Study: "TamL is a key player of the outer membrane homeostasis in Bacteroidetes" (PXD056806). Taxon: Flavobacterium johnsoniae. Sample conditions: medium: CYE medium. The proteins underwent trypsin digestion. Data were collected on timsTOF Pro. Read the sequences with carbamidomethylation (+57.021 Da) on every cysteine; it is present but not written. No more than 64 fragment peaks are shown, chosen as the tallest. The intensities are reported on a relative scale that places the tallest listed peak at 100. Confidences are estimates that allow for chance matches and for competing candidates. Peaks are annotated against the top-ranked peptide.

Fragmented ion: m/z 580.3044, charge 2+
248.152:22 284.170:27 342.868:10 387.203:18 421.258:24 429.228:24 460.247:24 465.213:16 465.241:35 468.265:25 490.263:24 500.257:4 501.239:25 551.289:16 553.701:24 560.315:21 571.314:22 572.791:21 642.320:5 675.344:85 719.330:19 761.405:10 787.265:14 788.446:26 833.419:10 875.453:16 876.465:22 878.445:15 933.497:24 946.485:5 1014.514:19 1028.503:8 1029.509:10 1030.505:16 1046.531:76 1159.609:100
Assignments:
284.170 y2
560.315 y4
675.344 y5
788.446 y6
875.453 y7
1046.531 y9
429.228 y7-H2O++
1028.503 y9-H2O
1029.509 y9-NH3
571.314 parent-H2O++
1159.609 parent
Rank 1: LNGSIDLYHK
P(correct): 0.90
PTMs: none
Monoisotopic mass: 1158.6033 Da
Error: -7.8 ppm
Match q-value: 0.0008
Organism: Flavobacterium johnsoniae
Measured neutral mass: 1158.594 Da